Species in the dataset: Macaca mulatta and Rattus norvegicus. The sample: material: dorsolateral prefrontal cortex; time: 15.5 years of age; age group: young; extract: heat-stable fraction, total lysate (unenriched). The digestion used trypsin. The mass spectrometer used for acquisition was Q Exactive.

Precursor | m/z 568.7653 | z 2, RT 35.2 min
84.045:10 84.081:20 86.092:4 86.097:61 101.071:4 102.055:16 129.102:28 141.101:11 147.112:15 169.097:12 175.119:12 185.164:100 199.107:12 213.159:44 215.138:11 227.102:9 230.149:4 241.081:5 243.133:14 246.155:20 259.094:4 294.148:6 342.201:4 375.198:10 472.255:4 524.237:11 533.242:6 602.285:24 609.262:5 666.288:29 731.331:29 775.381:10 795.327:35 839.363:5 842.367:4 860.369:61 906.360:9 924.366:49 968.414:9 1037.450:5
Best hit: VLEEGSM(ox)EAR
Certainty: 99%
PTMs: oxidation on M7 | Chemical formula: C45H77N13O19S | Precursor error: -1.7 ppm | Explained intensity: 76% | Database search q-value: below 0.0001 | Protein: Coiled-coil domain containing 124 (CCDC124, A0A1D5QAG8) | Residues: 136-145 | Protein's organism: Macaca mulatta | Observed mass: 1135.516 Da
Matched peaks: imm E-H2O at 84.05 | imm L/I at 86.10 | imm E at 102.06 | y1 at 175.12 | a2 at 185.16 | b2 at 213.16 | LE-CO internal at 215.14 | EE-H2O internal at 241.08 | LE internal at 243.13 | y2 at 246.16 | EE internal at 259.09 | b3 at 342.20 | y3 at 375.20 | y6-CH4SO at 602.29 | y5 at 609.26 | y6 at 666.29 | y7-CH4SO at 731.33 | y7 at 795.33 | y8-CH4SO at 860.37 | y8-H2O at 906.36 | y8 at 924.37 | y9 at 1037.45